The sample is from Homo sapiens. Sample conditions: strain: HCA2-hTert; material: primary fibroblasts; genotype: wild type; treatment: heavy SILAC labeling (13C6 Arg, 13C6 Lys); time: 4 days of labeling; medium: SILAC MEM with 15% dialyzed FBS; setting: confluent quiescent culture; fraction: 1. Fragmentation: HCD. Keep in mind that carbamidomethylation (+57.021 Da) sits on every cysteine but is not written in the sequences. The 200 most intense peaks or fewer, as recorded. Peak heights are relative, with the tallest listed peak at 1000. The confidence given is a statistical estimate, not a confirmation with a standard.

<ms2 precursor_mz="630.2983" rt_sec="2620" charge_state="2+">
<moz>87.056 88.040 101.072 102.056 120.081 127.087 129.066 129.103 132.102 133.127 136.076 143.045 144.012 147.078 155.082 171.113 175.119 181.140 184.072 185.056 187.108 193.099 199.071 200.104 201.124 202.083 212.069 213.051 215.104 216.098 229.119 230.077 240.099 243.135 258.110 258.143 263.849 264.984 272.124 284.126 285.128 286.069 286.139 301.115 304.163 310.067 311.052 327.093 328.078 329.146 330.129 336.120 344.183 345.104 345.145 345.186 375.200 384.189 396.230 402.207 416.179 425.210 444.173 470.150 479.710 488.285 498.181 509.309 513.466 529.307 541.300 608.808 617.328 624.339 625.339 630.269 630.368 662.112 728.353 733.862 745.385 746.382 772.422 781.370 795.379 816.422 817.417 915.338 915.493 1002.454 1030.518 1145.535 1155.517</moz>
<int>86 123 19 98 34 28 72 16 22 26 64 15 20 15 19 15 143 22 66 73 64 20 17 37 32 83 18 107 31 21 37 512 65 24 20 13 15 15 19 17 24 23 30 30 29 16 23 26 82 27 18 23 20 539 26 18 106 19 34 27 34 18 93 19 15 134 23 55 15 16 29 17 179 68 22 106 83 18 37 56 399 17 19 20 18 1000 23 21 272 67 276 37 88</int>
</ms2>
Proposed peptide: NDDVAQEIAER (prob. 99%)
Molecular formula: C50H82N16O22
Bonds covered: 10 of 10
Species: Homo sapiens
Identified fragments: 87.056 [a1], 88.040 [immonium D], 101.072 [immonium Q], 102.056 [immonium E], 171.113 [int. VA], 175.119 [y1], 187.108 [int. DV-28], 200.104 [int. AQ], 202.083 [a2], 212.069 [b2-18], 213.051 [b2-17], 215.104 [int. DV], 230.077 [b2], 240.099 [int. QE-18], 243.135 [int. EI], 258.110 [int. QE], 286.139 [int. DVA], 304.163 [y2], 327.093 [b3-18], 328.078 [b3-17], 329.146 [int. AQE], 330.129 [int. DDV], 345.104 [b3], 375.200 [y3], 416.179 [a4], 444.173 [b4], 488.285 [y4], 498.181 [b5-17], 617.328 [y5], 728.353 [y6-17], 745.385 [y6], 746.382 [y6+i], 816.422 [y7], 915.493 [y8], 1030.518 [y9], 1145.535 [y10]